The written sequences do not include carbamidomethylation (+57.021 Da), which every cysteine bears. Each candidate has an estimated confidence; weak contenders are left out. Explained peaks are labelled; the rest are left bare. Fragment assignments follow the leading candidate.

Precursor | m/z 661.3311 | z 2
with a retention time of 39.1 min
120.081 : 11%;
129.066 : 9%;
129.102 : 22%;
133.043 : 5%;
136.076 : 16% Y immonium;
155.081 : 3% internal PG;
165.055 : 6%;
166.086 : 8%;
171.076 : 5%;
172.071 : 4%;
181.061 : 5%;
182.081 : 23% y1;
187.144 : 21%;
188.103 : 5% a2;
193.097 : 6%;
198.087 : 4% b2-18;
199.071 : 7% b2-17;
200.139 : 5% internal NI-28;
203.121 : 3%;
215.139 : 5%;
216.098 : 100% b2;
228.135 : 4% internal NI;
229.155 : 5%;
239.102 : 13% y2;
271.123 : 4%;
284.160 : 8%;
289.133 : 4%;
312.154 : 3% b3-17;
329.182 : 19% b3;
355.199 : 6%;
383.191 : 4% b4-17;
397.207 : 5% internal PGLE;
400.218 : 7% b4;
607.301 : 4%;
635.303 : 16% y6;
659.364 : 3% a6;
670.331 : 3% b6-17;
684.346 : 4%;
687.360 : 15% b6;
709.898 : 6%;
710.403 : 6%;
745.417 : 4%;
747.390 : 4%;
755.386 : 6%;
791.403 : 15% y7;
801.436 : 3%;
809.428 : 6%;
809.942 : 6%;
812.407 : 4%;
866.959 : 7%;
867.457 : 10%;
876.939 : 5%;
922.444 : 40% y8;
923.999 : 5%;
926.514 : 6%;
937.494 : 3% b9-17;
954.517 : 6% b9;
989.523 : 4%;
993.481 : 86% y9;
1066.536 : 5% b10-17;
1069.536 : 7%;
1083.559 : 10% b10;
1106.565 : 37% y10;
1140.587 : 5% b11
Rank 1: TNIAMRPGLEGY, high
Mods: none; Monoisotopic mass: 1320.6496 Da; Bond coverage: 8 of 11; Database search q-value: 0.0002; Source protein: DNA replication licensing factor MCM5 (MCM5, P33992); Protein's organism: Homo sapiens; Order not fixed by the main ion series: T1-N2, P7-L9

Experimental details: The sample under study is from Homo sapiens. Anti-HA immunoprecipitation from HEK 293T cells; S-trap digestion with chymotrypsin, reduction and alkylation, Oasis HLB cleanup; nanoAcquity nanoLC on Q Exactive Plus, DDA Top10; Proteome Discoverer search for arginine methylation. The sample: strain: HEK 293T; extract: chymotrypsin digest. For digestion, chymotrypsin was used. Fragmentation mode: HCD.